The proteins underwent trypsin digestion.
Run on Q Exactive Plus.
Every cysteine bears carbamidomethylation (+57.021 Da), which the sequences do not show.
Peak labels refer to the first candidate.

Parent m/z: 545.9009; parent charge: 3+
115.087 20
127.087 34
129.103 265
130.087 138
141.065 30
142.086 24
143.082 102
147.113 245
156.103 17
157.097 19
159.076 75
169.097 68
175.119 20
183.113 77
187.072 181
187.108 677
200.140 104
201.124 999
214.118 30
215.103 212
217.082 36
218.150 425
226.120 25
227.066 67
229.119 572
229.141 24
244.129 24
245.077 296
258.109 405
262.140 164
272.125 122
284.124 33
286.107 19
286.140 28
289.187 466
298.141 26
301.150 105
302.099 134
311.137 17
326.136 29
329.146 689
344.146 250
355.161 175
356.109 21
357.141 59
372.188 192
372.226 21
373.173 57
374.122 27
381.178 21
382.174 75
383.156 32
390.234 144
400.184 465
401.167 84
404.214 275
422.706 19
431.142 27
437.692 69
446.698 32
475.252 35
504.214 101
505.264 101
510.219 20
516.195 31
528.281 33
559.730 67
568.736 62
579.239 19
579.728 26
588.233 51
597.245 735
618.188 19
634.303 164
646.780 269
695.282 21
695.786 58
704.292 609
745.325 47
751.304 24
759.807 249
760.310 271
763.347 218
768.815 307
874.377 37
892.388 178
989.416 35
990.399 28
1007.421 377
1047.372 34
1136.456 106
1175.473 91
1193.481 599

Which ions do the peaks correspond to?
m/z 129.103: y1-H2O
m/z 130.087: y1-NH3
m/z 147.113: y1
m/z 157.097: int. VG
m/z 159.076: int. GE-CO
m/z 187.072: int. GE
m/z 187.108: y3-NH3(2+)
m/z 201.124: a2
m/z 215.103: int. DV
m/z 217.082: int. ED-CO
m/z 227.066: int. ED-H2O
m/z 229.119: b2
m/z 244.129: y2-H2O
m/z 245.077: int. ED
m/z 262.140: y2
m/z 272.125: int. DVG
m/z 286.140: int. VGE
m/z 302.099: int. GED
m/z 326.136: b3-H2O
m/z 344.146: b3
m/z 356.109: int. EDE-H2O
m/z 372.226: y3-H2O
m/z 373.173: y6-H2O(2+)
m/z 374.122: int. EDE
m/z 382.174: y6(2+)
m/z 390.234: y3
m/z 401.167: int. EDVG
m/z 431.142: int. GEDE
m/z 437.692: y7-H2O(2+)
m/z 446.698: y7(2+)
m/z 504.214: y8(2+)
m/z 505.264: y4
m/z 559.730: y9-H2O(2+)
m/z 568.736: y9(2+)
m/z 588.233: y10-H2O(2+)
m/z 597.245: y10(2+)
m/z 634.303: y5
m/z 646.780: y11(2+)
m/z 695.282: y12-H2O(2+)
m/z 695.786: y12-NH3(2+)
m/z 704.292: y12(2+)
m/z 759.807: y13-H2O(2+)
m/z 760.310: y13-NH3(2+)
m/z 763.347: y6
m/z 768.815: y13(2+)
m/z 874.377: y7-H2O
m/z 892.388: y7
m/z 989.416: y8-H2O
m/z 990.399: y8-NH3
m/z 1007.421: y8
m/z 1136.456: y9
m/z 1175.473: y10-H2O
m/z 1193.481: y10

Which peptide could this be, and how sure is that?
* VEDVGEDEEEDKDK | 0.99